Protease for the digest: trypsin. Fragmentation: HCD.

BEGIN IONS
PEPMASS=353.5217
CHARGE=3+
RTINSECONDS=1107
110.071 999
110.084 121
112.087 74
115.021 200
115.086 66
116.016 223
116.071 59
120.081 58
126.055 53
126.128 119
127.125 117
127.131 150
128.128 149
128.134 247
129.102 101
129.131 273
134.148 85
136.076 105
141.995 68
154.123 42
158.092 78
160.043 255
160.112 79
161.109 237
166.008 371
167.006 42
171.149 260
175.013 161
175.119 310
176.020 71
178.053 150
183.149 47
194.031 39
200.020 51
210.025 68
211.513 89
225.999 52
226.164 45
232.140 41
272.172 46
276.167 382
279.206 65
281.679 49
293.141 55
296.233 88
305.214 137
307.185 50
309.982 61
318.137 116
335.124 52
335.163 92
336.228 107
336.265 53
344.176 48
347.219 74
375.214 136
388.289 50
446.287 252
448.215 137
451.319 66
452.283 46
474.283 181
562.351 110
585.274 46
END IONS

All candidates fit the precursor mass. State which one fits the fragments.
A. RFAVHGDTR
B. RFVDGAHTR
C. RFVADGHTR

Chosen: A (RFAVHGDTR). b and y ion matches: 7 for A, 2 for B and 5 for C.

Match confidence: very high, 98%
Peaks accounted for: 110.071 [Imm-H], 112.087 [Imm-R-NH3], 120.081 [Imm-F], 158.092 [y1-NH3], 175.119 [y1], 276.167 [y2], 293.141 [y5++], 347.219 [a3], 375.214 [b3], 446.287 [a4], 448.215 [y4], 474.283 [b4], 585.274 [y5]